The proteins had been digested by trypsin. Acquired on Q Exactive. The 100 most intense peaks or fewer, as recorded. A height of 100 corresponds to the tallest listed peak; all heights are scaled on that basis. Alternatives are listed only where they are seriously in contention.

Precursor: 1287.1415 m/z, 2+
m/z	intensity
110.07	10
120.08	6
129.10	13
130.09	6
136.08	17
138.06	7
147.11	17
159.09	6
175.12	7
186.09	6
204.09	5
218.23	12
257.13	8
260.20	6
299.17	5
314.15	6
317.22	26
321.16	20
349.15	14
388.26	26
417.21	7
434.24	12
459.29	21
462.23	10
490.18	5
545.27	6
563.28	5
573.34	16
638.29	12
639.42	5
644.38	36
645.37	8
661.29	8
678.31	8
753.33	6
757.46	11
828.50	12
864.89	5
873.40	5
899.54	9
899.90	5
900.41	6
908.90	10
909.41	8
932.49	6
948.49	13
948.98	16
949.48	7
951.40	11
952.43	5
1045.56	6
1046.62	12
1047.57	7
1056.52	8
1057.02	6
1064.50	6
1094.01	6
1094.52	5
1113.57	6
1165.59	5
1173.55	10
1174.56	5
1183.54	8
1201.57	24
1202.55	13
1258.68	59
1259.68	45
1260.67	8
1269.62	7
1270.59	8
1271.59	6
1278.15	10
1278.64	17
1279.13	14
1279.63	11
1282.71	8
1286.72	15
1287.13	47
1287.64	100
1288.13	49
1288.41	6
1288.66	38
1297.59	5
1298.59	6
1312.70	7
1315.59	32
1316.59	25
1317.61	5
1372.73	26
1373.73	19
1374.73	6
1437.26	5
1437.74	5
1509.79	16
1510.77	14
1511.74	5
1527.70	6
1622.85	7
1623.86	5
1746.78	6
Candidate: AGGYLTDGTDLHNPDFAAIANAAGIK
Certainty: 0.99
Could also be: none close
Mods: none
Calculated monoisotopic mass: 2572.2558 Da
Precursor error: +4.9 ppm
Share of listed intensity explained: 74%
Bonds covered: 20 of 25
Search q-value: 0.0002
Precursor neutral mass: 2572.268 Da
Stretches of unproven order: A1-G3, G8-D10, P14-D15
Fragment ions:
147.11	y1
260.20	y2
317.22	y3
388.26	y4
459.29	y5
573.34	y6
644.38	y7
757.46	y8
828.50	y9
899.54	y10
1046.62	y11
1258.68	y13
1372.73	y14
1509.79	y15
1622.85	y16
948.49	y19^2
1056.52	y21^2
186.09	b3
349.15	b4
462.23	b5
563.28	b6
678.31	b7
951.40	b10
1064.50	b11
1201.57	b12
1315.59	b13
1527.70	b15
873.40	b17^2
908.90	b18^2
129.10	y1-H2O
130.09	y1-NH3
545.27	b6-H2O
1183.54	b12-H2O
1297.59	b13-H2O
1298.59	b13-NH3
864.89	b17-NH3^2
899.90	b18-H2O^2
321.16	a4
434.24	a5
1173.55	a12
1278.15	prec-H2O^2
1278.64	prec-NH3^2
1287.13	prec^2
257.13	int. ANA
299.17	int. IAN
314.15	int. NAAG
110.07	immonium H
120.08	immonium F
136.08	immonium Y
645.37	y7 13C
948.98	y19^2 13C
949.48	y19^2 13C2
1057.02	y21^2 13C
1174.56	a12 13C
1259.68	y13 13C
1279.13	prec-NH3^2 13C
1279.63	prec-NH3^2 13C2
1287.64	prec^2 13C
1316.59	b13 13C
1317.61	b13 13C2
1373.73	y14 13C
1374.73	y14 13C2
1623.86	y16 13C